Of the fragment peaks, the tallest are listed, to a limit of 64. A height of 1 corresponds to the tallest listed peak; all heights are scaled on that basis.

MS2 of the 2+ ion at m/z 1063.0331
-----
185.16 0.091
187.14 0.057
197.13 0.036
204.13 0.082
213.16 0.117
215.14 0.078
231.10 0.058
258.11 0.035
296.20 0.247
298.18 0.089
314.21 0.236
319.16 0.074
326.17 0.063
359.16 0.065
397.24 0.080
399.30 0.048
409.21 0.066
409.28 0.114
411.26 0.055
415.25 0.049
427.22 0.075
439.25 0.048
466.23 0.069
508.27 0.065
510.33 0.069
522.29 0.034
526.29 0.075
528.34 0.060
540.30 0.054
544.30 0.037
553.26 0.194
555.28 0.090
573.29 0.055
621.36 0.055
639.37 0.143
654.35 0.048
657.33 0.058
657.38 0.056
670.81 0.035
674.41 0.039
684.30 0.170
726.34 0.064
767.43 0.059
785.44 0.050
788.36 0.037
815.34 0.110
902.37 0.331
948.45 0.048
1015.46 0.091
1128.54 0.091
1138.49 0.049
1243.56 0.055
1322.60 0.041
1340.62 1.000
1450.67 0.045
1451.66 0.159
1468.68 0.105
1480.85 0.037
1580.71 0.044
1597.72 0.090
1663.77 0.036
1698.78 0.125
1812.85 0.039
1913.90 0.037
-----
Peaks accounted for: [(204.13, "y2 +GK"), (319.16, "y3 +D"), (466.23, "y4 +F"), (553.26, "y5 +S"), (684.30, "y6 +M"), (815.34, "y7 +M"), (902.37, "y8 +S"), (1015.46, "y9 +L"), (1128.54, "y10 +L"), (1243.56, "y11 +D"), (1340.62, "y12 +P"), (670.81, "y12(2+)"), (1468.68, "y13 +Q"), (1597.72, "y14 +E"), (1698.78, "y15 +T"), (213.16, "b2 +IV"), (314.21, "b3 +T"), (528.34, "b5 +LT"), (657.38, "b6 +E"), (785.44, "b7 +Q"), (1322.60, "y12-18"), (1450.67, "y13-18"), (1451.66, "y13-17"), (296.20, "b3-18"), (409.28, "b4-18"), (510.33, "b5-18"), (639.37, "b6-18"), (767.43, "b7-18"), (185.16, "a2"), (187.14, "int. TL-28"), (197.13, "int. TL-18"), (215.14, "int. TL"), (231.10, "int. TE"), (258.11, "int. EQ"), (326.17, "int. PDL"), (359.16, "int. TEQ"), (415.25, "int. VTLT"), (439.25, "int. PDLL"), (526.29, "int. PDLLS"), (657.33, "int. PDLLSM")]
Match: IVTLTEQPDLLSMMSFDGK (very strong, 99%)
Precursor mass error: +1.6 ppm | Matched intensity: 79% | Backbone bonds with an ion: 16 of 18 | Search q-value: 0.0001 | Taxon: Staphylococcus aureus | Precursor neutral mass: 2124.052 Da

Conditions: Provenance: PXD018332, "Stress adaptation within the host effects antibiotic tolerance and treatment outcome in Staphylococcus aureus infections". The sample was prepared from Staphylococcus aureus. Recorded for this sample: extract: insoluble protein fraction, trypsin digest. Protein digestion was performed with trypsin. Instrument for these spectra: Q Exactive.